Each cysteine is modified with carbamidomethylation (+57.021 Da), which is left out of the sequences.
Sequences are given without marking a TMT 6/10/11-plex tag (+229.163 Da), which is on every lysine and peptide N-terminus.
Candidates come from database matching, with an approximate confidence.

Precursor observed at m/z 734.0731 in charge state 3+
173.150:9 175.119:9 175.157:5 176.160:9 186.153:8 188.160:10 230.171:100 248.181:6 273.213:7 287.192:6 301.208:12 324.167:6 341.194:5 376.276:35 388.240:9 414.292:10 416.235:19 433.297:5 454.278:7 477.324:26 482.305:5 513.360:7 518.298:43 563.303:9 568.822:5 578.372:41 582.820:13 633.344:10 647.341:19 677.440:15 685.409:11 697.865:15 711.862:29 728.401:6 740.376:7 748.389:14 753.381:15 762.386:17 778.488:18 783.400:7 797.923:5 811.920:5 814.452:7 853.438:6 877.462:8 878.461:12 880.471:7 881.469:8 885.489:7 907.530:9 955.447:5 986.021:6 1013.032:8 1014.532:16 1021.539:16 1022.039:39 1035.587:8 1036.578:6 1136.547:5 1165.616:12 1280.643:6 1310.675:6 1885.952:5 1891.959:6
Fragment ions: y1 = 376.276; y2 = 477.324; y3 = 578.372; y4 = 677.440; y5 = 778.488; y6 = 907.530; y7 = 1036.578; y8 = 1165.616; y9 = 1280.643; b1 = 287.192; b2 = 416.235; b3 = 563.303; b5 = 1035.587; b5++ = 518.298; b6++ = 582.820; b7++ = 647.341; b8++ = 711.862; b9++ = 762.386; b10++ = 811.920; b9-H2O++ = 753.381; b11-H2O++ = 853.438; a2 = 388.240; precursor-NH3+++ = 728.401; cleaved tag = 230.171
Top candidate: GEFKDEEETVTTK [confident, 99%]
Chemical formula: C88[13C]12H161N18[15N]3O33
Calculated mass: 2199.1879 Da
Backbone bonds with an ion: 12 of 12
Source protein: Clathrin interactor 1 (Clint1, Q99KN9)
Protein positions: 256-268
Species: Mus musculus
Measured neutral mass: 2199.197 Da

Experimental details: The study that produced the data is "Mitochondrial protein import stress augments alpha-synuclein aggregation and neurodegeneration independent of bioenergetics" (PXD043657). The sample material stems from Mus musculus. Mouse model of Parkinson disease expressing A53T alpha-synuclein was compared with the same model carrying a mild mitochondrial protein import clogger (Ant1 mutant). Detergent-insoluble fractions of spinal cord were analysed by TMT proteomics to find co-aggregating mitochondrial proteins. Conditions of this sample: material: spinal cord, Triton X-100 insoluble fraction; extract: 0.5% Triton X-100 insoluble fraction. The proteins were cleaved with trypsin. The experiment used Orbitrap Fusion Lumos as its mass spectrometer.